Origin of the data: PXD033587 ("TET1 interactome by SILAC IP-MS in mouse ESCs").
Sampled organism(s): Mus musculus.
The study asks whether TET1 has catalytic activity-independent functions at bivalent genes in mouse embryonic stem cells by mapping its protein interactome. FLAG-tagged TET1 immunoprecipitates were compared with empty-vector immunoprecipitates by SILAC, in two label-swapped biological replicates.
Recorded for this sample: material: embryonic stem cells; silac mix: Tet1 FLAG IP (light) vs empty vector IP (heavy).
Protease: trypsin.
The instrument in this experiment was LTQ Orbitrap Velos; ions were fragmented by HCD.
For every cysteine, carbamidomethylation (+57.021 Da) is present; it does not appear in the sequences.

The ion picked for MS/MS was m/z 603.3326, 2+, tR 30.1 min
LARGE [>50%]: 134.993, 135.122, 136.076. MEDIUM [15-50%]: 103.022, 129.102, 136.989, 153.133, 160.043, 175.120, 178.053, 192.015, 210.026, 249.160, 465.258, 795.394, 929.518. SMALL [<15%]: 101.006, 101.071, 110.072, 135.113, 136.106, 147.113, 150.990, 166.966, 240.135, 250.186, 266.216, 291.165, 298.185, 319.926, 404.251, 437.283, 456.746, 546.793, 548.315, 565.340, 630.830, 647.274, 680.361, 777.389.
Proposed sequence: LYK[Label:13C(6)]DDQGNLK[Label:13C(6)]
Posterior probability: 0.99
Formula: C40[13C]12H84N14O18; Cleavages seen: 8 of 9; From protein: 17S U2 SnRNP complex component HTATSF1 (Htatsf1, Q8BGC0); Species: Mus musculus; Measured neutral mass: 1204.651 Da
Explained peaks:
ion	m/z
Imm-Q	101.071
y1-H2O+	135.122
Imm-Y	136.076
y1-NH3+	136.106
y1+	153.133
a2+	249.160
y2+	266.216
y4+	437.283
y8-NH3++	456.746
y8++	465.258
y9++	546.793
y5-NH3+	548.315
y5+	565.340
y6+	680.361
y7-H2O+	777.389
y7+	795.394
y8+	929.518